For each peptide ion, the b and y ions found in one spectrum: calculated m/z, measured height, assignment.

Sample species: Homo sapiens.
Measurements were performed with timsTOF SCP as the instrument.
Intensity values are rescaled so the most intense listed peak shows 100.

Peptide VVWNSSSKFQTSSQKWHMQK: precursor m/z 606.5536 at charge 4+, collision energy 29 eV
275.171|32 y2
406.212|100 y3
499.266|42 b4
536.771|43 y8^2
543.271|29 y4
580.287|6 y9^2
630.811|51 y10^2
729.350|17 y5
760.362|35 b7
768.375|16 y12^2
857.445|8 y6
875.938|22 y14^2
919.454|49 y15^2
962.970|25 y16^2
985.504|29 y7
1019.992|19 y17^2
1072.536|34 y8

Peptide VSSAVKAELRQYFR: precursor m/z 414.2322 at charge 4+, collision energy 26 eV
307.158|68 y4^2
441.751|60 y6^2
443.256|71 b9^2
485.251|73 y3
506.272|100 y7^2
541.791|83 y8^2
605.838|49 y9^2
655.372|74 y10^2
690.891|33 y11^2
734.407|43 y12^2
882.494|9 y6

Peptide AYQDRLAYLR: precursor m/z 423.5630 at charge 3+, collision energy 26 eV
235.108|18 b2
288.203|21 y2
396.248|38 y6^2
451.266|40 y3
453.761|28 y7^2
517.791|100 y8^2
522.303|34 y4
599.322|30 y9^2
635.388|24 y5
747.378|28 b6

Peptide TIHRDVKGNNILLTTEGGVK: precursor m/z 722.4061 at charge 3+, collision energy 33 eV
568.302|19 b10^2
624.844|15 b11^2
681.386|6 b12^2
722.394|100 b6
722.412|57 y14^2
804.446|15 y8

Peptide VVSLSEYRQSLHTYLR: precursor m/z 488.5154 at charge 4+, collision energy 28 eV
345.190|99 y5^2
451.266|46 y3
552.314|78 y4
587.328|58 y9^2
668.860|43 y10^2
689.373|100 y5
776.897|53 y12^2
778.398|89 b7
802.457|42 y6
833.439|81 y13^2
889.489|63 y7
1149.590|27 b10

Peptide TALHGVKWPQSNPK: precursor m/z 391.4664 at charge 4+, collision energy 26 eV
244.166|61 y2
358.208|100 y3
445.241|62 y4
573.299|70 y5
579.325|89 b6
670.352|100 y6
856.431|74 y7

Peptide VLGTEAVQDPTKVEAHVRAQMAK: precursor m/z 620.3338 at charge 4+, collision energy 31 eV
349.190|60 y3
506.279|53 y9^2
548.286|35 y5
570.801|16 y10^2
571.309|16 b6
620.333|50 b12^2
620.335|26 y11^2
670.377|23 b7
684.382|20 y12^2
704.387|100 y6
783.433|67 y14^2
803.456|43 y7
840.946|24 y15^2
904.975|47 y16^2
940.515|30 y8
954.510|50 y17^2
990.028|37 y18^2
1140.594|7 y10

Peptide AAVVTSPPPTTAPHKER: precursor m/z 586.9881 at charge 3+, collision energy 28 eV
242.150|60 b3
341.218|80 b4
442.266|59 b5
470.254|60 y8^2
518.780|71 y9^2
529.298|40 b6
567.307|32 y10^2
615.833|100 y11^2
659.349|65 y12^2
666.368|42 y5
709.873|53 y13^2
737.405|31 y6
759.407|68 y14^2
808.941|47 y15^2
939.501|46 y8
1036.553|61 y9
1133.606|26 y10

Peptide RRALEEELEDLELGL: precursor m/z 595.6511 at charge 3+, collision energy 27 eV
302.207|44 y3
442.733|73 b7^2
497.331|30 b4
563.796|27 b9^2
621.310|69 b10^2
677.852|74 b11^2
742.373|100 b12^2
798.915|71 b13^2
827.426|50 b14^2

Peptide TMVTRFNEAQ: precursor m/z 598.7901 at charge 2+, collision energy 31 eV
218.114|69 y2
233.095|97 b2
332.164|45 b3
347.156|41 y3
433.212|44 b4
461.199|44 y4
589.313|49 b5
608.267|72 y5
736.381|21 b6
764.369|35 y6
850.424|49 b7
865.416|50 y7
964.485|100 y8
979.467|83 b8
1050.504|15 b9

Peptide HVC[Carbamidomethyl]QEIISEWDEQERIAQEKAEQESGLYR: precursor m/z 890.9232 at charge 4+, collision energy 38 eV
263.116|78 b4^2
327.637|44 b5^2
397.165|53 b3
525.224|44 b4
590.801|19 y10^2
595.320|20 y5
641.798|50 b10^2
654.266|30 b5
724.362|100 y6
767.350|41 b6
852.421|8 y7
880.435|47 b7
889.463|16 y15^2
967.467|55 b8
970.434|33 b15^2
981.464|36 y8
1026.976|8 b16^2
1052.501|71 y9
1062.494|47 b17^2
1082.535|9 y18^2
1096.509|9 b9

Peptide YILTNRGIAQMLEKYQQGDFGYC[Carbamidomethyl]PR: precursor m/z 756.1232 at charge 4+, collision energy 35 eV
272.172|40 y2
277.155|74 b2
400.181|66 y6^2
432.202|38 y3
595.266|70 y4
652.287|23 y5
799.356|86 y6
818.452|96 b7
824.365|30 y13^2
880.907|53 y14^2
971.404|27 y8
1002.573|21 b9
1045.975|100 y17^2
1099.463|24 y9